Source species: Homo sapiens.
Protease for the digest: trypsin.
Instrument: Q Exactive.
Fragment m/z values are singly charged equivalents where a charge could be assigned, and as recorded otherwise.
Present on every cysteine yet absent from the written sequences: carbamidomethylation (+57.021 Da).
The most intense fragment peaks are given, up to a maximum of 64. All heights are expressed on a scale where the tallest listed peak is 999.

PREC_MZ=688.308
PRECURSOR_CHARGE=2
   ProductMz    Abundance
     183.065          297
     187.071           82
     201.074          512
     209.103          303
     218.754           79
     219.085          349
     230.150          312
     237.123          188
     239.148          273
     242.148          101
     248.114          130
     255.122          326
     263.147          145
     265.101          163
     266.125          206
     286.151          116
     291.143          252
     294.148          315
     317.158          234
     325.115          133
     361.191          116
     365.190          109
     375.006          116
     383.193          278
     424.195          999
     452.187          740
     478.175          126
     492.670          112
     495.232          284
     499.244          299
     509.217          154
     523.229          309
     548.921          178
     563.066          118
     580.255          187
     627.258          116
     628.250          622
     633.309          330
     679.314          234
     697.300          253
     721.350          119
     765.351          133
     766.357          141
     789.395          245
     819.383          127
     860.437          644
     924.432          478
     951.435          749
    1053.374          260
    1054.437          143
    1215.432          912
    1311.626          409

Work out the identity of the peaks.
- b2, 187.071
- y2-CH4SO, 230.150
- internal-AGH, 266.125
- y2, 294.148
- y3-CH4SO, 361.191
- a5, 424.195
- b5, 452.187
- a6, 495.232
- b6, 523.229
- b7, 580.255
- b8, 679.314
- y6, 697.300
- b9, 766.357
- y8-CH4SO, 789.395
- b10-H2O, 819.383
- y9-CH4SO, 860.437
- y9, 924.432
- b11, 951.435

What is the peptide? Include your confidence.
ADAGHAGVSANMM(ox)K
Match probability: 0.90
Other candidates: ADAGHAGVSANM(ox)MK - 0.05
The site of the modification is ambiguous.

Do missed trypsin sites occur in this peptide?
Zero.

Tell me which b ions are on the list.
b2, b5, b6, b7, b8, b9 and b11.